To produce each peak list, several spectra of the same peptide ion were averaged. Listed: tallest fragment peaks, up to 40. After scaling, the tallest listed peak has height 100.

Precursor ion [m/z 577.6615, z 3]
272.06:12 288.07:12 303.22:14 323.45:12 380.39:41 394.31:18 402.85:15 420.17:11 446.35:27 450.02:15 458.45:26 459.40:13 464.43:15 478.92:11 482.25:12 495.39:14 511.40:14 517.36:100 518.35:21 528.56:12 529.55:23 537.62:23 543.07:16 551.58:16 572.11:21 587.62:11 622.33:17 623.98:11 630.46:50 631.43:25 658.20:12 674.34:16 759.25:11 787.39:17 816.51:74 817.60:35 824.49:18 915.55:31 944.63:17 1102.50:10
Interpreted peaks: 446.35: y4 | 517.36: y5 | 630.46: y6 | 816.51: y7 | 944.63: y8 | 529.55: y9^2+ | 511.40: b4 | 674.34: b5 | 787.39: b6 | 394.31: b6^2+ | 915.55: b7 | 458.45: b7^2+ | 551.58: b8^2+ | 518.35: y5 M+1 | 631.43: y6 M+1 | 817.60: y7 M+1
Ranking:
#1 RKPEYLQWLASLAR (very strong)
Modified residues: none; Calculated monoisotopic mass: 1729.9628 Da; Order taken from the database: R1-E4, S11-R14

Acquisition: Sample species: Escherichia coli. How were the ions fragmented? By HCD. Fragment m/z values are accurate only to about 0.5.